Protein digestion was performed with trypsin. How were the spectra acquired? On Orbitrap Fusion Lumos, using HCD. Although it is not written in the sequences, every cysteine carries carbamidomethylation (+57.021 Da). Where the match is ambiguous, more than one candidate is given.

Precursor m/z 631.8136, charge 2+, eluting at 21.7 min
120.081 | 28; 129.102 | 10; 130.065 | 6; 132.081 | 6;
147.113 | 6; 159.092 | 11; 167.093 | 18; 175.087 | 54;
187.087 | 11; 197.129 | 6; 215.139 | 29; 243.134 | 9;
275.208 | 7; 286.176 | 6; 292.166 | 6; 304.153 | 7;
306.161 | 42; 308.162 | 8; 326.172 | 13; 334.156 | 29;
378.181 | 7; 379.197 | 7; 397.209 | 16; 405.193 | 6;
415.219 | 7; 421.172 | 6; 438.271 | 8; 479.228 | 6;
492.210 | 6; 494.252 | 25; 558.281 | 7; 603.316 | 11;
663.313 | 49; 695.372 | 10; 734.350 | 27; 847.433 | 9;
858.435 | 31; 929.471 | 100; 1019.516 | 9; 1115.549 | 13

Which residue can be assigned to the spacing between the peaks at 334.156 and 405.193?
The difference is 71.037, which corresponds to alanine (A), residue mass 71.037.

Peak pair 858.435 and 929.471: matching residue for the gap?
Here the gap is 71.036, a match for alanine (A) with its residue mass of 71.037.

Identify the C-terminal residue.
Lysine, i.e. K.

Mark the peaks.
- y1+ +K, 147.11
- y2+ +K, 275.21
- y3+ +Y, 438.27
- y5+ +EQ, 695.37
- y6+ +Y, 858.44
- y7+ +A, 929.47
- y8+ +W, 1115.55
- y8++, 558.28
- b2+ +FW, 334.16
- b3+ +A, 405.19
- y1-H2O+, 129.10
- a2+, 306.16
- internal YK, 292.17
- internal YEQ, 421.17
- internal AYEQ, 492.21
- Imm-F, 120.08
- Imm-W, 159.09

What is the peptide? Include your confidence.
* FWAYEQYKK (prob. 99%)